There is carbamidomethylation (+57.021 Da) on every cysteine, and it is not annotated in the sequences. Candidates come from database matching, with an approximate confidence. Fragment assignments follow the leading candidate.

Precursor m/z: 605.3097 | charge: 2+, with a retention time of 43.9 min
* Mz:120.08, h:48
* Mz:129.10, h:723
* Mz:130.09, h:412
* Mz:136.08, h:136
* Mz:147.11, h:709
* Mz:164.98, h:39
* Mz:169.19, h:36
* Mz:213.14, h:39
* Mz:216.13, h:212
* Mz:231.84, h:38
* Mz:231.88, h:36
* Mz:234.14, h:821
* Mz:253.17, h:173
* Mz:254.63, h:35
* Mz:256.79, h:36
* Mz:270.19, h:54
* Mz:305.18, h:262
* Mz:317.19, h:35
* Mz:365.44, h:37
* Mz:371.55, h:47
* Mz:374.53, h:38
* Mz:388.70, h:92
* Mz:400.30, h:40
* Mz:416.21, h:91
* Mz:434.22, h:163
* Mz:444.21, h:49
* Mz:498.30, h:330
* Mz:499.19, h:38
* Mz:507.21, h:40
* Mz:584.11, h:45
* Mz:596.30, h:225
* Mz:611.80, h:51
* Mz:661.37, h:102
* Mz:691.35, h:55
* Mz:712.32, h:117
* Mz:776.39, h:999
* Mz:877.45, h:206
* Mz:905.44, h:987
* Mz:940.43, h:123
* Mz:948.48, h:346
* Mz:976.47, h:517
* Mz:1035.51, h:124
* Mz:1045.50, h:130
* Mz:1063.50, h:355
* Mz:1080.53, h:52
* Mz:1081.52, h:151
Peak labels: 147.11 -> y1 +K, 234.14 -> y2 +S, 305.18 -> y3 +A, 434.22 -> y4 +E, 712.32 -> y6 +YD, 940.43 -> y8 +LD, 270.19 -> b2 +LR, 498.30 -> b4 +LD, 661.37 -> b5 +Y, 776.39 -> b6 +D, 388.70 -> b6 2+, 905.44 -> b7 +E, 976.47 -> b8 +A, 1063.50 -> b9 +S, 129.10 -> y1-H2O, 130.09 -> y1-NH3, 216.13 -> y2-H2O, 416.21 -> y4-H2O, 253.17 -> b2-NH3, 444.21 -> b7-H2O 2+, 1045.50 -> b9-H2O, 877.45 -> a7, 948.48 -> a8, 1035.51 -> a9, 596.30 -> prec-H2O 2+, 507.21 -> int LDYD, 136.08 -> Imm-Y
Peptide matches:
1. LRLDYDEASK (prob. 99%)
Elemental formula: C52H84N14O19 | Calculated monoisotopic mass: 1208.6037 Da | Intensity explained: 90% | Cleavages seen: 7 of 9 | Protein's organism: Trichoplusia ni | Measured neutral mass: 1208.605 Da

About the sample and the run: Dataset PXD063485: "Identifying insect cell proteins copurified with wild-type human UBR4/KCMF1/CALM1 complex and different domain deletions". The sample analysed here came from Trichoplusia ni. The sample: strain: High Five cells; material: purified recombinant human UBR4/KCMF1/CALM1 complex with copurified insect proteins; extract: HisTrap affinity and size-exclusion purification. The protein sample was treated with trypsin for digestion. Instrument used: Orbitrap Exploris 480. Fragmentation used: HCD.